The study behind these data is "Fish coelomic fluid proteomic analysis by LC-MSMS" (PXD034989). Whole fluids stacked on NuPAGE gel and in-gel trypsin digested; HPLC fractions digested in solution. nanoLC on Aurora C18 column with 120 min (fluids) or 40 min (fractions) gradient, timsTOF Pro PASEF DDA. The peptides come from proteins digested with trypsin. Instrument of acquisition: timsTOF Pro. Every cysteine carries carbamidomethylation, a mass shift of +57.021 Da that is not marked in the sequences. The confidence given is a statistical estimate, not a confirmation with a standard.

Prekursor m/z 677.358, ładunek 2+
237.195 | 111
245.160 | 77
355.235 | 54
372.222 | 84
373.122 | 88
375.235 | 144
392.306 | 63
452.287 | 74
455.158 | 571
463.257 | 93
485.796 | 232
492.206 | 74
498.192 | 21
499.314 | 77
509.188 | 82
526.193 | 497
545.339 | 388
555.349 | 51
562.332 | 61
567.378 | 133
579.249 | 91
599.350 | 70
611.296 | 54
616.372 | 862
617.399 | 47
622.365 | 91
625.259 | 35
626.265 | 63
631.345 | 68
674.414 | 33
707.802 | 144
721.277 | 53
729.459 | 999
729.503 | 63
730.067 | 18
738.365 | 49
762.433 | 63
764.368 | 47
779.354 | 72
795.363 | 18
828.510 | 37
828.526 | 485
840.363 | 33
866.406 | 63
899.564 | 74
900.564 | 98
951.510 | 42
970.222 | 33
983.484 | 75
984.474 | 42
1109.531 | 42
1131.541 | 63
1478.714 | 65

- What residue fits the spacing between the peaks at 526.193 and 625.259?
  It works out to 99.066, which fits valine (V) (residue mass 99.068).

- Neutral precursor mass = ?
  1352.701 Da, from (m/z − 1.00728) × 2.

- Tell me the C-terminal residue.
  Arginine, written R.

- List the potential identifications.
    (-17.03)-QMDPAVIAGIISR (90%)

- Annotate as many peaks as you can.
  * 375.235 = y3
* 545.339 = y5
* 616.372 = y6
* 729.459 = y7
* 828.526 = y8
* 899.564 = y9
* 455.158 = b4
* 526.193 = b5
* 625.259 = b6
* 866.406 = b9
* 599.350 = y6-NH3
* 355.235 = AVIA internal
* 452.287 = PAVIA internal

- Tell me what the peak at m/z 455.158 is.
  m/z 455.158 = b4; the first 4 residues (QMDP), charge 1+.

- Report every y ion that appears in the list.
  y3, y5, y6, y7, y8 and y9.